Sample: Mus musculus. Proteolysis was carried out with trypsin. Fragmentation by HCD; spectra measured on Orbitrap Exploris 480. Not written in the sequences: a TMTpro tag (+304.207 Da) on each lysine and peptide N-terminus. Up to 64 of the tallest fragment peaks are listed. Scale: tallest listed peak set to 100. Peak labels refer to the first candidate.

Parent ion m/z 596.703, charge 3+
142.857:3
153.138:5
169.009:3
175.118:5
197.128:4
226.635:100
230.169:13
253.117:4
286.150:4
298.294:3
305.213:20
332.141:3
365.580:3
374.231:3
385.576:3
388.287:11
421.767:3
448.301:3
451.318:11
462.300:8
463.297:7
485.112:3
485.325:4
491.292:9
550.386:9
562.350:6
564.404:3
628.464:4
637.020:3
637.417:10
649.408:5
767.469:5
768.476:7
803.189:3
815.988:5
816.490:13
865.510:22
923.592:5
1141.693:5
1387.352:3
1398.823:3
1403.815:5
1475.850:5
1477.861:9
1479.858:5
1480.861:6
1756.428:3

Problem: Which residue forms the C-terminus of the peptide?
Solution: K, lysine.

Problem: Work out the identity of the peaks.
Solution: 451.32 (y1) | 550.39 (y2) | 637.42 (y3) | 865.51 (y5) | 649.41 (y6++) | 491.29 (b1) | 923.59 (b2) | 462.30 (b2++) | 463.30 (a1) | 305.21 (intact tag)

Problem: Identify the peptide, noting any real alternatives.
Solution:
#1 WKPMSVK (confidence 0.99)

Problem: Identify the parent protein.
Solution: Intermembrane lipid transfer protein VPS13A (Vps13a, Q5H8C4), residues 2559 to 2565.

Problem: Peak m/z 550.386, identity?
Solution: The signal at m/z 550.386 is annotated y2: the last 2 residues (VK), charge 1+.

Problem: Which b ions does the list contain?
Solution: b1 and b2.